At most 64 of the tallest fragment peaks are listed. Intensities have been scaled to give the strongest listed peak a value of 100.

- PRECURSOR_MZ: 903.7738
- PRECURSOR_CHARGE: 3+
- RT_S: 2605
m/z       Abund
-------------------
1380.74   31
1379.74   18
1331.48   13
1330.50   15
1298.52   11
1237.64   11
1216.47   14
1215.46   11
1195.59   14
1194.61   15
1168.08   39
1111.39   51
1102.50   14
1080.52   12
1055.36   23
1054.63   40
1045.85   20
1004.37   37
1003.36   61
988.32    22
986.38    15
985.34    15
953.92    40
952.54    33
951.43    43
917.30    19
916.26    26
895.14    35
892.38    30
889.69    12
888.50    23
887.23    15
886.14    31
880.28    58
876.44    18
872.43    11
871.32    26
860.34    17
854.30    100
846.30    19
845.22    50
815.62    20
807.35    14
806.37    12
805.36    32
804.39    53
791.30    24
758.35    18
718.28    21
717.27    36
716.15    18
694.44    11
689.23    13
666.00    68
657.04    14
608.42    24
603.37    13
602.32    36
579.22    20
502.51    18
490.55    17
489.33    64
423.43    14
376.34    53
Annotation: 376.34 y1+ +K[TMT6plex]; 489.33 y2+ +I; 602.32 y3+ +I; 717.27 y4+ +D; 804.39 y5+ +S; 951.43 y6+ +F; 1080.52 y7+ +E; 1194.61 y8+ +N; 1379.74 y10+ +GQ; 854.30 y13++ +PDN[Deamidated]; 579.22 b3+ +[TMT6plex]-YGE; 716.15 b4+ +H; 845.22 b5+ +E; 423.43 b5++; 916.26 b6+ +A; 1003.36 b7+ +S; 1215.46 b9+ +PD; 608.42 b9++; 1330.50 b10+ +N[Deamidated]; 666.00 b10++; 694.44 b11++ +G; 758.35 b12++ +Q; 815.62 b13++ +N; 880.28 b14++ +E; 1054.63 b17++ +FSD; 1111.39 b18++ +I; 985.34 b7-H2O+; 603.37 y3+ isotope; 718.28 y4+ isotope; 846.30 b5+ isotope; 917.30 b6+ isotope; 952.54 y6+ isotope; 1004.37 b7+ isotope; 1195.59 y8+ isotope; 1331.48 b10+ isotope
What it could be: {"[TMT6plex]-YGEHEASPDN[Deamidated]GQNEFSDIIK[TMT6plex]": "fairly high, 95%"}
Theoretical neutral mass: 2708.2971 Da; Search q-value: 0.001; Taxon: Homo sapiens; Order not fixed by the main ion series: Y1-E3, P8-D9

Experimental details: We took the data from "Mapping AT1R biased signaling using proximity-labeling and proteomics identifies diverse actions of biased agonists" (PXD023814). The sample was prepared from Homo sapiens. Recorded for this sample: material: cells (streptavidin-enriched proximity-labeled proteins); genotype: doxycycline-inducible AT1R-APEX overexpression; extract: biotin-streptavidin enrichment; method: TMT multiplexed labeling, Orbitrap. Digestion enzyme: trypsin. Ions fragmented via CID. The fragment scans are low resolution (about ±0.5 m/z).